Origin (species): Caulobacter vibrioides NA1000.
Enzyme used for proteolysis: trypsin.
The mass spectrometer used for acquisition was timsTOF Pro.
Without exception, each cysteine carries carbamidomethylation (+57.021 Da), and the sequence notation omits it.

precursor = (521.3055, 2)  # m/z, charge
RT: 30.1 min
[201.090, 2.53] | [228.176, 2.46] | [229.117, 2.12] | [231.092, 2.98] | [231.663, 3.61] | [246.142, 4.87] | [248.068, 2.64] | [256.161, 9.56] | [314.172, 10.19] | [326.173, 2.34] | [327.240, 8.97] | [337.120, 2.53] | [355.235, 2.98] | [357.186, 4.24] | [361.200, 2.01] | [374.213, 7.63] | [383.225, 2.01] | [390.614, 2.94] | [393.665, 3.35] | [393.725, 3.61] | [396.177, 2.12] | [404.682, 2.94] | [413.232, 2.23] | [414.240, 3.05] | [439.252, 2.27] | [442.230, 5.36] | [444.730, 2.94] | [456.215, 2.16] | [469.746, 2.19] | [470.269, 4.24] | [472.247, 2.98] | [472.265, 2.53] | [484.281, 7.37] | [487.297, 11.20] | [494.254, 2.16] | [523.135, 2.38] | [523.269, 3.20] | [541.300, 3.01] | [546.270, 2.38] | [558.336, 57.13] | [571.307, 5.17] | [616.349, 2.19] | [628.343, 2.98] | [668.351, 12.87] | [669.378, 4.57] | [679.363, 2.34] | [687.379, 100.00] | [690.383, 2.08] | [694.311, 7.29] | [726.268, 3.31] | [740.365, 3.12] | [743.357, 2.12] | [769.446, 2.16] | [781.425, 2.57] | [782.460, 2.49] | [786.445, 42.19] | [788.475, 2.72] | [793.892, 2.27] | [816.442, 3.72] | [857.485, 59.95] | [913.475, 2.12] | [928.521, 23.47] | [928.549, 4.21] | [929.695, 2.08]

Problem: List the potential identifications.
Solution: LAAVEALQAR (prob. 0.99)

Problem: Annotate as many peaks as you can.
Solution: 374.213 -> y3 +QAR | 487.297 -> y4 +L | 558.336 -> y5 +A | 687.379 -> y6 +E | 786.445 -> y7 +V | 393.725 -> y7++ | 857.485 -> y8 +A | 928.521 -> y9 +A | 256.161 -> b3 +LAA | 355.235 -> b4 +V | 484.281 -> b5 +E | 357.186 -> y3-NH3 | 470.269 -> y4-NH3 | 669.378 -> y6-H2O | 327.240 -> a4 | 229.117 -> VE internal | 314.172 -> EAL internal | 442.230 -> EALQ internal

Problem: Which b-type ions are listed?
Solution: b3, b4 and b5.

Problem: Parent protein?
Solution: PSK-family transcription factor (CCNA_00676, A0A0H3C609), residues 31 to 40.